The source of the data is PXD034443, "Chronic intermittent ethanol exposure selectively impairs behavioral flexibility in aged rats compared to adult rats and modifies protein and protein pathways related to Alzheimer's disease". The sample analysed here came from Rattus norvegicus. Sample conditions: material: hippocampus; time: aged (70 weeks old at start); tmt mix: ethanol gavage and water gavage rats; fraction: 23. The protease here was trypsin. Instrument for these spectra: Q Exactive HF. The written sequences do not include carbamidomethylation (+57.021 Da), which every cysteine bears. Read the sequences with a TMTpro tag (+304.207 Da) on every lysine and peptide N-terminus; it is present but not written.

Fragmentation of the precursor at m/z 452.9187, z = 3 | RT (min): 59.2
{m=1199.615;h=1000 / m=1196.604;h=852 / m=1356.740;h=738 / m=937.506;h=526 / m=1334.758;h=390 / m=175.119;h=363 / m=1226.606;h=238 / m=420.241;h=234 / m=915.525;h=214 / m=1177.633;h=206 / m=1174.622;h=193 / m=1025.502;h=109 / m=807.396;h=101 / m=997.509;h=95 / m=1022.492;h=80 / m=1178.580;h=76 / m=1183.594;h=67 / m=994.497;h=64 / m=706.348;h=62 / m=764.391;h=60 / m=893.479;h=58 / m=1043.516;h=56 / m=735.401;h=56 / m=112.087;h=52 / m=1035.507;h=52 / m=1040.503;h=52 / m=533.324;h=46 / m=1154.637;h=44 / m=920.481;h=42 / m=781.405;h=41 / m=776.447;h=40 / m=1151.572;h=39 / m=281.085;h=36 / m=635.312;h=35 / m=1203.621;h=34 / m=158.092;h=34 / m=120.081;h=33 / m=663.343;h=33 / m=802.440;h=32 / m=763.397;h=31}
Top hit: DITAALAAER with a sodium ion in place of a proton (+21.982 Da); the site is not settled (weak)
Measured neutral mass: 1355.734 Da
Peak assignments:
{m=1199.615;h=1000 (unassigned) / m=1196.604;h=852 (unassigned) / m=1356.740;h=738 (p) / m=937.506;h=526 (y9) / m=1334.758;h=390 (unassigned) / m=175.119;h=363 (y1) / m=1226.606;h=238 (unassigned) / m=420.241;h=234 (b1) / m=915.525;h=214 (unassigned) / m=1177.633;h=206 (unassigned) / m=1174.622;h=193 (unassigned) / m=1025.502;h=109 (unassigned) / m=807.396;h=101 (y8-NH3) / m=997.509;h=95 (unassigned) / m=1022.492;h=80 (unassigned) / m=1178.580;h=76 (unassigned) / m=1183.594;h=67 (unassigned) / m=994.497;h=64 (unassigned) / m=706.348;h=62 (y7-NH3) / m=764.391;h=60 (unassigned) / m=893.479;h=58 (unassigned) / m=1043.516;h=56 (unassigned) / m=735.401;h=56 (unassigned) / m=112.087;h=52 (Imm-R-NH3) / m=1035.507;h=52 (unassigned) / m=1040.503;h=52 (unassigned) / m=533.324;h=46 (b2) / m=1154.637;h=44 (unassigned) / m=920.481;h=42 (y9-NH3) / m=781.405;h=41 (unassigned) / m=776.447;h=40 (b5) / m=1151.572;h=39 (unassigned) / m=281.085;h=36 (unassigned) / m=635.312;h=35 (y6-NH3) / m=1203.621;h=34 (unassigned) / m=158.092;h=34 (y1-NH3) / m=120.081;h=33 (unassigned) / m=663.343;h=33 (unassigned) / m=802.440;h=32 (unassigned) / m=763.397;h=31 (unassigned)}